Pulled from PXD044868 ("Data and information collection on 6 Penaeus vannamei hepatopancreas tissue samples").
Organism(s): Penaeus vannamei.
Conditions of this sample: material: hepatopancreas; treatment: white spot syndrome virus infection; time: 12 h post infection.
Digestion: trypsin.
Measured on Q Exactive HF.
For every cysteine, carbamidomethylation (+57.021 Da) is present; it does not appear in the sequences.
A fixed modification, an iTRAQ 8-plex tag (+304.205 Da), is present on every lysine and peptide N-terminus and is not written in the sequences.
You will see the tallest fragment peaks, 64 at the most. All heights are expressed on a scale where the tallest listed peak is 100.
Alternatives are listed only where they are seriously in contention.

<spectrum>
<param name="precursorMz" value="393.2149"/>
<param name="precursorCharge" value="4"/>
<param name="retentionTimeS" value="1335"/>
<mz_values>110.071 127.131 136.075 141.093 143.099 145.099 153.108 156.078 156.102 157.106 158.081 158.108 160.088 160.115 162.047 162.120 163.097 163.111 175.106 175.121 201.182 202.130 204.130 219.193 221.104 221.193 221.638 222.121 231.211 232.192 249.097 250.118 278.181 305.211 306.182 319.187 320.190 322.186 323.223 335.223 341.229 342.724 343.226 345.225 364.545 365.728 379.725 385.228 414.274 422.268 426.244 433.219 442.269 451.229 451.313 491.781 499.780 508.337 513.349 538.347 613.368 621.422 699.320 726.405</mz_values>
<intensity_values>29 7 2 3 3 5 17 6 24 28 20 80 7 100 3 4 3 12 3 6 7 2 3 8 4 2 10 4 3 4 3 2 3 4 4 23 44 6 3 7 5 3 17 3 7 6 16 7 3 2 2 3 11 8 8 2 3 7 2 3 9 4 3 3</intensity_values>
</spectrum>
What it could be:
1) ARPEIQ[-17.0265]HEFR	tentative
Precursor neutral mass: 1568.830 Da
Assignments: 175.121: y1 | 322.186: y2 | 451.229: y3 | 699.320: y5 | 379.725: b4++ | 491.781: b6++ | 157.106: y1-H2O | 433.219: y3-H2O | 110.071: imm(H) | 305.211: tag ion